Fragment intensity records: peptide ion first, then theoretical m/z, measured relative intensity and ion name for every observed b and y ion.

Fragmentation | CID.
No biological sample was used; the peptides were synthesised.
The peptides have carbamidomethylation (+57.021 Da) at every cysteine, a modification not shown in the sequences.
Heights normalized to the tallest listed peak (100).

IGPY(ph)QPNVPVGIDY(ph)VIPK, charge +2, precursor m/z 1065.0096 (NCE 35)
<peaks>
1180.601=100 (y10)
1046.471=58 (b9)
949.418=51 (b8)
1490.766=45 (y13)
984.480=28 (y8)
1885.854=24 (b16)
639.254=14 (b5)
1145.539=12 (b10)
979.957=11 (y16²⁺)
1008.468=10 (y17²⁺)
699.348=9 (y5)
814.375=7 (y6)
1279.670=7 (y11)
1393.713=7 (y12)
931.430=6 (y15²⁺)
850.349=5 (b7)
1430.672=5 (b13)
927.459=4 (y7)
1083.549=4 (y9)
1772.770=4 (b15)
640.339=3 (y11²⁺)
745.886=3 (y13²⁺)
1315.645=3 (b12)
357.250=2 (y3)
456.318=2 (y4)
511.195=2 (b4)
809.916=2 (y14²⁺)
1202.561=2 (b11)
542.278=1 (y9²⁺)
590.804=1 (y10²⁺)
697.360=1 (y12²⁺)
736.307=1 (b6)
1673.701=1 (b14)
1982.906=1 (b17)
</peaks>

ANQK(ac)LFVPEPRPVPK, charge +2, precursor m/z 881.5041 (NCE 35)
<peaks>
919.536=100 (y8)
693.441=41 (y6)
1165.673=28 (y10)
1018.604=26 (y9)
843.472=20 (b7)
1166.620=19 (b10)
1278.757=12 (y11)
744.404=9 (b6)
1518.843=8 (b13)
597.336=6 (b5)
484.251=5 (b4)
710.391=5 (b12²⁺)
788.964=5 (y13²⁺)
1069.568=5 (b9)
724.935=3 (y12²⁺)
1322.722=3 (b11)
759.925=2 (b13²⁺)
808.451=2 (b14²⁺)
822.483=2 (y7)
845.986=2 (y14²⁺)
1448.862=2 (y12)
314.146=1 (b3)
440.287=1 (y4)
639.882=1 (y11²⁺)
</peaks>

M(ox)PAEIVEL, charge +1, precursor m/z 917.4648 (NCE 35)
<peaks>
786.370=100 (b7)
657.328=91 (b6)
558.259=62 (b5)
445.175=22 (b4)
602.340=9 (y5)
673.377=5 (y6)
316.133=4 (b3)
360.213=4 (y3)
473.297=1 (y4)
770.429=1 (y7)
</peaks>